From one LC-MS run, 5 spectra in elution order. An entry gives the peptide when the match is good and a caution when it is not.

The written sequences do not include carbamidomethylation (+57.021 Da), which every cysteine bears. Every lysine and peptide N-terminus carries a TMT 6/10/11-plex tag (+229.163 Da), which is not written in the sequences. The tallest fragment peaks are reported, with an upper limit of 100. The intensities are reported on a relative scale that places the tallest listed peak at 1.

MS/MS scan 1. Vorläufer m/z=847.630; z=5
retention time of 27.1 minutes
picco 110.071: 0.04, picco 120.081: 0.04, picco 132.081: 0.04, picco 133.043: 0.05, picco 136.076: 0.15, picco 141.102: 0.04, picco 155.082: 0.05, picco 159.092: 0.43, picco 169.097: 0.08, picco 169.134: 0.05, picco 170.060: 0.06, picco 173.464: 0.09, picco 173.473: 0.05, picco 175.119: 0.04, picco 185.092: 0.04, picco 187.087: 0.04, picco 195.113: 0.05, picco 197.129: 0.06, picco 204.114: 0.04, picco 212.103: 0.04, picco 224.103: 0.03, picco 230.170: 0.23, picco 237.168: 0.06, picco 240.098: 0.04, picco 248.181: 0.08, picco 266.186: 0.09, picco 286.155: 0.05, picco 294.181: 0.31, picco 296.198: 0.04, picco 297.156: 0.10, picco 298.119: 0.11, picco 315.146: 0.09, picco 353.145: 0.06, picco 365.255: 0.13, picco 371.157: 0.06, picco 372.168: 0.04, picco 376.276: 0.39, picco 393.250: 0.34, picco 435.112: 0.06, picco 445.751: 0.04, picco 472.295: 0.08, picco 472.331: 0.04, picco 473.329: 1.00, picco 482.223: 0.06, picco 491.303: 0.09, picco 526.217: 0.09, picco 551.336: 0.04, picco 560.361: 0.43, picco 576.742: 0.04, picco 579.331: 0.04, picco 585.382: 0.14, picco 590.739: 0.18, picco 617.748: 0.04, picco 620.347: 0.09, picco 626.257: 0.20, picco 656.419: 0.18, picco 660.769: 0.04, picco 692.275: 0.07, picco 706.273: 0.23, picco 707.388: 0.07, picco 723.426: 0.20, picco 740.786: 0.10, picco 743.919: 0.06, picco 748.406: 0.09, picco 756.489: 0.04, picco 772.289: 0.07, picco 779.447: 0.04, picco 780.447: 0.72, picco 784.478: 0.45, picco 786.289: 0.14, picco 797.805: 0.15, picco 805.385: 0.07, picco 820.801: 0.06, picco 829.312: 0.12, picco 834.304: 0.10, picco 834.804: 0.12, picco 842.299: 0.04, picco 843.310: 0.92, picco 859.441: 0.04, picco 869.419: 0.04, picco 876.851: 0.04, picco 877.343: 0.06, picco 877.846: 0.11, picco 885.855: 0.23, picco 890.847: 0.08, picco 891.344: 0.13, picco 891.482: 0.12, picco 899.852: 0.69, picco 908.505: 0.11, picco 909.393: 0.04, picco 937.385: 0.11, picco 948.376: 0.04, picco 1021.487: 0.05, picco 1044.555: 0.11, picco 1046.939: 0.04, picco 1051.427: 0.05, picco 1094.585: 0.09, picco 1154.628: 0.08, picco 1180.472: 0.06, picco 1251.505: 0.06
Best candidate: LELAQPGSEPAQTTPTTEITTTQSAEQQPAQQEDK + a sodium ion in place of a proton (+21.982 Da) (site open)
Conf.: 0.40
Competing matches: -
Identified fragments: y1 = 376.28, y2 = 491.30, y3 = 620.35, y4 = 748.41, y7 = 1044.56, y12^2 = 805.39, y13^2 = 869.42, b2 = 472.30, b3 = 585.38, b4 = 656.42, b5 = 784.48, b9 = 1154.63, y5-NH3 = 859.44, intact tag = 230.17

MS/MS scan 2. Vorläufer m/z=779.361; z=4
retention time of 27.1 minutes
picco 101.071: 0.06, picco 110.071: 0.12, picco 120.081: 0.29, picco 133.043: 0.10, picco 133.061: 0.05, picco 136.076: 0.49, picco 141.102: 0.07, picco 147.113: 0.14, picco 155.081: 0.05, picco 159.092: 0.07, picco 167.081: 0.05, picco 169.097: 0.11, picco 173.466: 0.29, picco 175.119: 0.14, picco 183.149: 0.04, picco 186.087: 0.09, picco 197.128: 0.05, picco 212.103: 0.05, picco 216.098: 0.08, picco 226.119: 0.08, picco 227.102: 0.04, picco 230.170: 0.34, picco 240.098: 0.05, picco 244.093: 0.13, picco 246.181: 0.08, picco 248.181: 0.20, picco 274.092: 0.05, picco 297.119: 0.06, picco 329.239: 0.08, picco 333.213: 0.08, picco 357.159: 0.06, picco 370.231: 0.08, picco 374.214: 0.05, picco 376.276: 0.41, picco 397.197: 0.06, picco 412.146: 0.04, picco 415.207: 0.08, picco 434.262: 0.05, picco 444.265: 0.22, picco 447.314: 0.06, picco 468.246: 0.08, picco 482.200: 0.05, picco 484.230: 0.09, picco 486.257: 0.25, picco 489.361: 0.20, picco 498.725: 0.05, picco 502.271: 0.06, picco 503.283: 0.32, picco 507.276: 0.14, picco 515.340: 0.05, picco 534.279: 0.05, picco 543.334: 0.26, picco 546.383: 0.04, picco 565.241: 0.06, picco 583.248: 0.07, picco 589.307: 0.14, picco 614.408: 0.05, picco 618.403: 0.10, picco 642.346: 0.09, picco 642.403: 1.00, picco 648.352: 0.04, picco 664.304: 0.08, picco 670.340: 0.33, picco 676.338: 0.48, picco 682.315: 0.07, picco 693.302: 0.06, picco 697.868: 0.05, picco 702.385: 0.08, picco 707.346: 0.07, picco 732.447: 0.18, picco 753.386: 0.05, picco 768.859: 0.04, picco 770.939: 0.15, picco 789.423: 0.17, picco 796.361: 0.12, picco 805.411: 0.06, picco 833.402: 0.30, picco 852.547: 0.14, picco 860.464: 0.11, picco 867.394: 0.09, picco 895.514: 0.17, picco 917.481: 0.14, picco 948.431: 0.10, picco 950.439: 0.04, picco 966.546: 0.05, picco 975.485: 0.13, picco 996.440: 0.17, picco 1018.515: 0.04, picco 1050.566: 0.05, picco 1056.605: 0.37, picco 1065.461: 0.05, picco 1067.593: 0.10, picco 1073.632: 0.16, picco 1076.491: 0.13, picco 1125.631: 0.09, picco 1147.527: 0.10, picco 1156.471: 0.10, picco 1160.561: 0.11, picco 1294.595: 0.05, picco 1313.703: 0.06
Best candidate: YNYYN(deam)QAFSQQGMQGQDALSSQAQR with an M+1 precursor
Conf.: 0.70
Competing matches: YNYYN(deam)QAFSQQGMQ(deam)GQDALSSQAQR (prob. 0.10); YNYYN(deam)QAFSQQ(deam)GMQGQDALSSQAQR (prob. 0.05)
From protein: RNA polymerase II degradation factor 1 (CTHT_0035110, G0S6P4)
Identified fragments, taking the likeliest candidate: y1 = 175.12, y3 = 374.21, y4 = 502.27, y5 = 589.31, y6 = 676.34, y7 = 789.42, y8 = 860.46, y9 = 975.49, y11 = 1160.56, b2 = 507.28, b3 = 670.34, b4 = 833.40, b5 = 948.43, b6 = 1076.49, b7 = 1147.53, b8 = 1294.60, a3 = 642.35, a4 = 805.41, immonium Q = 101.07, immonium F = 120.08, immonium Y = 136.08, intact tag = 230.17

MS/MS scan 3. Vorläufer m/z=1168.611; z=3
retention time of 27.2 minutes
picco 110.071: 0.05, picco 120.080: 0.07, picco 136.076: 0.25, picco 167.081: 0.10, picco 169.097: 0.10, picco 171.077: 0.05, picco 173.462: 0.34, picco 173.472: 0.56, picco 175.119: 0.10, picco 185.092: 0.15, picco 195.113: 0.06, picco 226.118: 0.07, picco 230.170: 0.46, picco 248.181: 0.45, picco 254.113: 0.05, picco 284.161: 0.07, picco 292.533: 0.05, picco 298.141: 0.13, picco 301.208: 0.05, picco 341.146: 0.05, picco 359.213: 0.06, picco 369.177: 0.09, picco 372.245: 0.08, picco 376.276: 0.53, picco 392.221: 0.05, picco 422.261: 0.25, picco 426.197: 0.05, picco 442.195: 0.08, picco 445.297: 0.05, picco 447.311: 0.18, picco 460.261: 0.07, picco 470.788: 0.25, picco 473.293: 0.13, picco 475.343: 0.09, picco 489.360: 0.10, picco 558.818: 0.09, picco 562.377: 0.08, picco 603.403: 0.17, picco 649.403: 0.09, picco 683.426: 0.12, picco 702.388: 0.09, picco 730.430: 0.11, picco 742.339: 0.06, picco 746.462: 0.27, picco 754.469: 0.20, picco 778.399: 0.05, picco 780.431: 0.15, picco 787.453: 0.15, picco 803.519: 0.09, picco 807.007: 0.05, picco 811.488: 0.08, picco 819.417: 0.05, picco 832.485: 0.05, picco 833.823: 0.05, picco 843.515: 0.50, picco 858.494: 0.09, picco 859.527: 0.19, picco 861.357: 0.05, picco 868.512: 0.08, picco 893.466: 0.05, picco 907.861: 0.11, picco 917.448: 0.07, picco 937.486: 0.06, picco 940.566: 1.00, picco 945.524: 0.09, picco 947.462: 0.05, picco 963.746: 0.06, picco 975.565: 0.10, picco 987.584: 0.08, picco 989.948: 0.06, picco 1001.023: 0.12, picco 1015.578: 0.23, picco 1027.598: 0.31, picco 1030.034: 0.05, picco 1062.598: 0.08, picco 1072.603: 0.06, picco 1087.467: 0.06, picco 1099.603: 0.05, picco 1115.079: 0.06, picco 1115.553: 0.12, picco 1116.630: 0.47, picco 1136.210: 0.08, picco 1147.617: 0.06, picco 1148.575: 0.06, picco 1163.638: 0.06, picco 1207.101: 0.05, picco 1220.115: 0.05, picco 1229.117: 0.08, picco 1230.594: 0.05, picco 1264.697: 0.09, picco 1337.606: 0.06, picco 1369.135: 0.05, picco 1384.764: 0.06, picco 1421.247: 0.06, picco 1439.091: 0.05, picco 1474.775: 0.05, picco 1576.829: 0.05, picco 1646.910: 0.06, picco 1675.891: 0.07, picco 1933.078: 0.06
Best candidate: AATPLAGGFTPSSSTVM(ox)PAEAGTQSPPPSSVK with an M+1 precursor
Conf.: 0.99
Competing matches: -
From protein: Uncharacterized protein (CTHT_0028760, G0S7T6)
Order not shown by the fragments: P4-L5, P11-S14, T15-E20, A21-Q24
Identified fragments: y1 = 376.28, y2 = 475.34, y3 = 562.38, y4 = 649.40, y5 = 746.46, y6 = 843.52, y6^2 = 422.26, y7 = 940.57, y7^2 = 470.79, y8 = 1027.60, y12 = 1384.76, b1 = 301.21, b2 = 372.25, b3 = 473.29, b5 = 683.43, b6 = 754.47, b7 = 811.49, b8 = 868.51, b9 = 1015.58, b10 = 1116.63, b14 = 1474.78, a3 = 445.30, a9 = 987.58, int(PAE) = 298.14, int(PAEA) = 369.18, int(PAEAG) = 426.20, immonium F = 120.08, intact tag = 230.17

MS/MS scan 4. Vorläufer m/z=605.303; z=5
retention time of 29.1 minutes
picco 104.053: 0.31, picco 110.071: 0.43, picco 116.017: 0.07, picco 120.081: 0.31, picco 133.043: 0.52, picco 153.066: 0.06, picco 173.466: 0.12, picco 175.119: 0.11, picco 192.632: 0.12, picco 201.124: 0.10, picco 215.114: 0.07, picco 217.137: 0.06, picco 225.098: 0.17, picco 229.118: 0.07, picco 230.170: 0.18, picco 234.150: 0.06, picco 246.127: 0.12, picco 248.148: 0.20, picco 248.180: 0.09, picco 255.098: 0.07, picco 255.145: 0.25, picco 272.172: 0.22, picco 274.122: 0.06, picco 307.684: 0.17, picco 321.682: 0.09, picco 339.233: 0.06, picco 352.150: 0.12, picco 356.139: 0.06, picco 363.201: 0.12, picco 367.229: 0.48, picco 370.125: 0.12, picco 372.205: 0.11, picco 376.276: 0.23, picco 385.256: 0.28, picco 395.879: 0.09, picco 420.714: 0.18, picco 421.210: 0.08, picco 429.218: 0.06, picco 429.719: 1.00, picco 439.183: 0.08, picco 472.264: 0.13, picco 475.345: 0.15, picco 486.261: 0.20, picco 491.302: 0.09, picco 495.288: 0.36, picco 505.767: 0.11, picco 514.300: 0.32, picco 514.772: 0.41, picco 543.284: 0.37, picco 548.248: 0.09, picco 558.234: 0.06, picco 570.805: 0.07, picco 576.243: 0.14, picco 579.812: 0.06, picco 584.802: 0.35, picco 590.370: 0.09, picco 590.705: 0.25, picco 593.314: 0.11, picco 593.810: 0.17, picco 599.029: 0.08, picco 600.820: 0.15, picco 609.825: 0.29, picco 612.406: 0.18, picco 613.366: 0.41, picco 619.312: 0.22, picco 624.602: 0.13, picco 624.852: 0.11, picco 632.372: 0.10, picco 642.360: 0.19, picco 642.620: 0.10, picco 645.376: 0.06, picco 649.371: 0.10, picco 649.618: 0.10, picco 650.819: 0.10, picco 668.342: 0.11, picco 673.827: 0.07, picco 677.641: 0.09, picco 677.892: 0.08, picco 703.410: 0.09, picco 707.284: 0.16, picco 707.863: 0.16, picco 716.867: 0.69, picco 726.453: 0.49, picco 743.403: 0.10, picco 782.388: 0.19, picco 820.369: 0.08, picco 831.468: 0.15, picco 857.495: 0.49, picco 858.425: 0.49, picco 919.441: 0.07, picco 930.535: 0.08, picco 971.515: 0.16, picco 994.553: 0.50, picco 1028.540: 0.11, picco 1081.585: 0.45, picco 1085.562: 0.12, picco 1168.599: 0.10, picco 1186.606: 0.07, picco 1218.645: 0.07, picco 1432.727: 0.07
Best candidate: HQFTDLGGTCLMPN(deam)HSHMLVELPR with an M+2 precursor
Conf.: 0.65
Competing matches: HQFTDLGGTCLMPNHSHMLVELPR with an M+3 precursor (prob. 0.25)
Either deamidation, or the instrument picked a heavier isotope.
From protein: Pyrroloquinoline quinone-dependent pyranose dehydrogenase beta-propeller domain-containing protein (CTHT_0064430, G0SEP0)
Identified fragments, taking the likeliest candidate: y1 = 175.12, y2 = 272.17, y3 = 385.26, y4 = 514.30, y5 = 613.37, y6 = 726.45, y7 = 857.50, y8 = 994.55, y9 = 1081.59, y10 = 1218.65, y10^2 = 609.83, b1 = 367.23, b2 = 495.29, b2^2 = 248.15, b3 = 642.36, b3^2 = 321.68, b4 = 743.40, b4^2 = 372.21, b5 = 858.43, b5^2 = 429.72, b6 = 971.52, b6^2 = 486.26, b7 = 1028.54, b7^2 = 514.77, b8 = 1085.56, b8^2 = 543.28, b9 = 1186.61, b9^2 = 593.81, b10^2 = 673.83, y2-NH3 = 255.15, y10-H2O^2 = 600.82, b4-H2O^2 = 363.20, b5-H2O^2 = 420.71, b5-NH3^2 = 421.21, b7-H2O^2 = 505.77, b9-H2O = 1168.60, b9-H2O^2 = 584.80, a1 = 339.23, int(DL-CO) = 201.12, int(HS) = 225.10, int(DL) = 229.12, int(CL-CO) = 246.13, int(CL) = 274.12, int(SHM) = 356.14, immonium M = 104.05, immonium H = 110.07, immonium F = 120.08, immonium C(cam) = 133.04, intact tag = 230.17

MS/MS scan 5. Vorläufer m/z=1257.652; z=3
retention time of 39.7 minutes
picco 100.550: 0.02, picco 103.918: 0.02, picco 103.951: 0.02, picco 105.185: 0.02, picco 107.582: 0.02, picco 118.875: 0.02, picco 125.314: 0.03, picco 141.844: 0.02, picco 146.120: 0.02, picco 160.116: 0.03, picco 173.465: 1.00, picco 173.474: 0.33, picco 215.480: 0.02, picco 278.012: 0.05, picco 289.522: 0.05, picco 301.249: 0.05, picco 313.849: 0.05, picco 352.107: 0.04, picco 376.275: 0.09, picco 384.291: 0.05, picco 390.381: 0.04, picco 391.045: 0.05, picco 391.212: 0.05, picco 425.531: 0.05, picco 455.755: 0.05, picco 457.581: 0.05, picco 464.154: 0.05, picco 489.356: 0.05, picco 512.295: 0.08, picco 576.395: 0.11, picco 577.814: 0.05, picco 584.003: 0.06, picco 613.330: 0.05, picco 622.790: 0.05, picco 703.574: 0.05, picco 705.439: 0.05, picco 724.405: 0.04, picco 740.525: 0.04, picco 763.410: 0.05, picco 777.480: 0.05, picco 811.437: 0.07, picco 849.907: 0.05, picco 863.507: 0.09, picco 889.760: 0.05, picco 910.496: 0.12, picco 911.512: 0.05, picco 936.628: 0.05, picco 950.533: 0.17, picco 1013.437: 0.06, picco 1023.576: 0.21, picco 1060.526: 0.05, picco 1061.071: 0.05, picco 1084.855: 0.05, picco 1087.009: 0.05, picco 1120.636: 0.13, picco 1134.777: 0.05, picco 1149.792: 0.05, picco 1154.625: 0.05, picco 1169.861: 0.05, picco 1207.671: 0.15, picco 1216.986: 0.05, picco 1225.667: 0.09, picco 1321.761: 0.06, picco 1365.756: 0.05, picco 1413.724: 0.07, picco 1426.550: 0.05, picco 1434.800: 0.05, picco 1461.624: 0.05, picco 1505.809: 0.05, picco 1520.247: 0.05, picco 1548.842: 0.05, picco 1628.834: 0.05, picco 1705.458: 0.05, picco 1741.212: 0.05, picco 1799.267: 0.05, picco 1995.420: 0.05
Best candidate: YN(deam)LTSVLM(ox)AMGITDVFSSSANLSGISSAESLK with an M+2 precursor
Conf.: 0.40
Competing matches: YNLTSVLM(ox)AMGITDVFSSSANLSGISSAESLK with an M+3 precursor (prob. 0.25); YNLTSVLMAM(ox)GITDVFSSSANLSGISSAESLK with an M+3 precursor (prob. 0.15)
From protein: Ovalbumin (SERPINB14, P01012)
Identified fragments, taking the likeliest candidate: y1 = 376.28, y2 = 489.36, y3 = 576.40, y4 = 705.44, y6 = 863.51, y7 = 950.53, y9 = 1120.64, y10 = 1207.67, y12 = 1434.80, y13 = 1505.81

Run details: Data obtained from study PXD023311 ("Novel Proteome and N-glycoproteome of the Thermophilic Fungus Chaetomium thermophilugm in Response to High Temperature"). Species sampled: Thermochaetoides thermophila. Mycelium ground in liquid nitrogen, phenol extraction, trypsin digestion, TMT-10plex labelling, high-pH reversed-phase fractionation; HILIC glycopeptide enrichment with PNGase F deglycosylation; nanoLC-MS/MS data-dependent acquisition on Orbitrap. Sample conditions: strain: CGMCC 3.17990; material: mycelium; medium: CCM medium; time: 3 days growth; temperature: 30, 50 and 55 °C mixed in one TMT set; fraction: 2. Proteins were proteolysed with trypsin. The instrument was Q Exactive Plus, and the fragmentation method was HCD.